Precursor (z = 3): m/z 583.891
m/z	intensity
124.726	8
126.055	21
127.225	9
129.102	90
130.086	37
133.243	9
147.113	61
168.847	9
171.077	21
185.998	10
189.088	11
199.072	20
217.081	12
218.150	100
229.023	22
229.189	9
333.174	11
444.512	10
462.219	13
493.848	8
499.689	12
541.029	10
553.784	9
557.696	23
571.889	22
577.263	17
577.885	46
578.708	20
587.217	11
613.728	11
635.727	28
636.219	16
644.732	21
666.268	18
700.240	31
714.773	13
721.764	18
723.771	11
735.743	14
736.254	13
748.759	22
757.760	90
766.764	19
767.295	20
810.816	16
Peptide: ESSDSANTTIEDEDAK + a calcium ion in place of two protons (+37.947 Da) (site open)
Confidence: high, 90%
Other possibilities: n/a
Protein match: Calcium/calmodulin-dependent protein kinase type II subunit beta (CAMK2B, Q13554)
Species: Homo sapiens
Annotated peaks: 218.150 [y(2)] | 129.102 [y(1)-18] | 147.113 [y(1)] | 577.885 [p-18^3] | 130.086 [y(1)-17] | 767.295 [y(14)^2] | 199.072 [b(2)-18] | 578.708 [y(10)-17^2] | 666.268 [y(12)^2] | 810.816 [y(15)^2] | 462.219 [y(4)] | 714.773 [y(13)-18^2] | 217.081 [b(2)] | 723.771 [y(13)^2] | 189.088 [a(2)] | 333.174 [y(3)]

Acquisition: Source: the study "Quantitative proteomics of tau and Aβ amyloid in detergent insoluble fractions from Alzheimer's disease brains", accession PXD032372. In terms of species, the sample is from Homo sapiens. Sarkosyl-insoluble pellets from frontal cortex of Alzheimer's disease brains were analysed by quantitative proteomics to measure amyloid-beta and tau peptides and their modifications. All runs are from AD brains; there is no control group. The sample: material: frontal cortex; clinical group: Alzheimer's disease. The protease used was trypsin. The measurements used Orbitrap Eclipse as the mass spectrometer and HCD for fragmentation.